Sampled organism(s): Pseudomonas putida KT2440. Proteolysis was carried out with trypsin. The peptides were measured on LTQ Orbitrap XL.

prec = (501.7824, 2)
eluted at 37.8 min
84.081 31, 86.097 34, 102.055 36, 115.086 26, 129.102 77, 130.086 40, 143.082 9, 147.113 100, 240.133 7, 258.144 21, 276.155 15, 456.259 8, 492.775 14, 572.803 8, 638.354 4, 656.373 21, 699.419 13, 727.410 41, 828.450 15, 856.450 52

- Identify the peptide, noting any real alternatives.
  RAVELSAEK 98%

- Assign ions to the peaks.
  - imm(K-NH3), 84.081
- imm(L/I), 86.097
- imm(E), 102.055
- y1-H2O, 129.102
- y1-NH3, 130.086
- y1, 147.113
- y2-H2O, 258.144
- y2, 276.155
- b4, 456.259
- parent-H2O++, 492.775
- b6, 656.373
- a7, 699.419
- b7, 727.410
- y8-H2O, 828.450
- b8, 856.450

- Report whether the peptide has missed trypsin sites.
  The number of missed sites is 1: after R1.

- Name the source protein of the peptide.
  OsmC family protein (yhfA, Q88QR3), residues 107 to 115.